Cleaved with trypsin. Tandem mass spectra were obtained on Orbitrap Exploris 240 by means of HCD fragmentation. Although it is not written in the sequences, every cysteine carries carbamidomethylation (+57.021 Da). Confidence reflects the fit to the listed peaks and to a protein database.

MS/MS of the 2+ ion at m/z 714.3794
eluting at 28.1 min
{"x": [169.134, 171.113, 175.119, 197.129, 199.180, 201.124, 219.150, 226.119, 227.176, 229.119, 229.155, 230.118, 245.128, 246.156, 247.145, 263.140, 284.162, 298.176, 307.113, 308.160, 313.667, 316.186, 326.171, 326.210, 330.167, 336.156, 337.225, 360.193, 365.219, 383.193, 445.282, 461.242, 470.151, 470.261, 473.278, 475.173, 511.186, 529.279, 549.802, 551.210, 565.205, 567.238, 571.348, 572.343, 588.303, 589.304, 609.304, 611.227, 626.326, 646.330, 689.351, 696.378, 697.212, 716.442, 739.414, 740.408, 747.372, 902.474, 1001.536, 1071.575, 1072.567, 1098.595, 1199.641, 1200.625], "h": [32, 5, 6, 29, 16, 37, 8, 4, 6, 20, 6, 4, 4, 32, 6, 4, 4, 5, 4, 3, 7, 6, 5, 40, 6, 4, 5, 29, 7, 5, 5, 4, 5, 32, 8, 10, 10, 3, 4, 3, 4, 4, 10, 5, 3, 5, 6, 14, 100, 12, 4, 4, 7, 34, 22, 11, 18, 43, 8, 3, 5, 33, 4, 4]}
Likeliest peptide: DITPVYLPPADAR - 0.99
Calculated mass: 1426.7456 Da
Precursor mass error: -1.0 ppm
Share of listed intensity explained: 56%
Bonds covered: 9 of 12
Observed mass: 1426.744 Da
Annotation: y1 at 175.119 | y2 at 246.156 | y5 at 529.279 | y6 at 626.326 | y6 2+ at 313.667 | y7 at 739.414 | y8 at 902.474 | y9 at 1001.536 | y10 at 1098.595 | y10 2+ at 549.802 | y11 at 1199.641 | b2 at 229.119 | b3 at 330.167 | b6 at 689.351 | y6-NH3 at 609.304 | a2 at 201.124 | internal PV-CO at 169.134 | internal PV at 197.129 | internal VY at 263.140 | internal TPV at 298.176 | internal PVY at 360.193 | internal TPVY at 461.242 | internal PVYL at 473.278